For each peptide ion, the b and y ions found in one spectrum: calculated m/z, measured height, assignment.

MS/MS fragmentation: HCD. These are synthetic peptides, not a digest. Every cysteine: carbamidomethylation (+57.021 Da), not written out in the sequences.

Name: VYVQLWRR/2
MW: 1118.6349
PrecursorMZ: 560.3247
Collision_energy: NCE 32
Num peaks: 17
175.1190 739 y1
263.1390 999 b2
315.6954 20 y4++
331.2201 40 y2
362.2074 180 b3
379.7246 110 y5++
429.2589 390 y6++
490.2660 100 b4
510.7905 440 y7++
517.2994 130 y3
603.3501 80 b5
630.3834 110 y4
758.4420 160 y5
789.4294 20 b6
857.5104 160 y6
945.5305 300 b7
1020.5737 30 y7

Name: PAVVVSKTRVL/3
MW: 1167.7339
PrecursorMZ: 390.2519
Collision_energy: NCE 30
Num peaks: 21
132.1019 80 y1
169.0972 420 b2
231.1703 20 y2
268.1656 659 b3
308.7107 60 y5++
352.2267 200 y6++
367.2340 569 b4
387.2714 100 y3
401.7609 250 y7++
451.2951 380 y8++
466.3024 90 b5
469.7927 30 b9++
488.3191 979 y4
500.8293 200 y9++
519.3269 20 b10++
536.3478 460 y10++
553.3344 10 b6
616.4141 360 y5
703.4461 999 y6
802.5145 529 y7
901.5829 240 y8

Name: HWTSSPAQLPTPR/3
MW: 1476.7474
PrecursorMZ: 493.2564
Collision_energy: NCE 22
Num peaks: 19
235.6397 190 y4++
272.1717 20 y2
292.1818 40 y5++
324.1455 20 b2
348.6586 90 b6++
356.2110 20 y6++
373.2194 20 y3
384.1772 170 b7++
440.2560 50 y8++
448.2065 180 b8++
470.2722 999 y4
504.7485 120 b9++
583.3562 190 y5
599.2573 220 b5
711.4148 120 y6
767.3471 150 b7
782.4519 20 y7
895.4057 370 b8
1008.4897 60 b9

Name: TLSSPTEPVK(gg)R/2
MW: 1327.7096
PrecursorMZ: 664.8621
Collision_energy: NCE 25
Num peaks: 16
175.1190 60 y1
215.1390 330 b2
302.1711 120 b3
389.2031 80 b4
417.2568 40 y2
470.7642 679 y7++
514.2802 280 y8++
557.7962 470 y9++
613.3780 430 y4
716.3461 40 b7
742.4206 100 y5
843.4683 110 y6
940.5211 999 y7
1027.5531 160 y8
1114.5851 609 y9
1154.6052 30 b10

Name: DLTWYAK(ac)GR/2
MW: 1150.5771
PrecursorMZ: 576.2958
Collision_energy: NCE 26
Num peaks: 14
175.1190 10 y1
229.1183 280 b2
232.1404 90 y2
318.6768 20 y5++
330.1660 230 b3
402.2459 110 y3
411.7165 90 y6++
462.2403 150 y7++
473.2831 400 y4
516.2453 30 b4
636.3464 999 y5
679.3086 20 b5
822.4257 519 y6
923.4734 300 y7

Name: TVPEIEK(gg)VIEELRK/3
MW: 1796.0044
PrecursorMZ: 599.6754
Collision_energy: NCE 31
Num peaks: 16
147.1128 10 y1
201.1234 130 b2
303.2139 20 y2
394.2372 20 y6++
416.2980 20 y3
545.3406 40 y4
564.8404 20 y8++
629.3617 40 y9++
674.3832 110 y5
685.9037 110 y10++
750.4250 60 y11++
787.4672 80 y6
798.9514 999 y12++
886.5356 30 y7
1128.6736 20 y8
1257.7162 20 y9

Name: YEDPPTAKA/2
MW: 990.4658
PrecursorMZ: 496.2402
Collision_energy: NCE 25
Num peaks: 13
218.1499 30 y2
289.1870 10 y3
292.6738 40 y6++
293.1132 440 b2
350.1872 20 y7++
390.2347 10 y4
408.1401 280 b3
487.2875 70 y5
505.1929 10 b4
584.3402 999 y6
699.3672 490 y7
774.3304 50 b7
828.4098 110 y8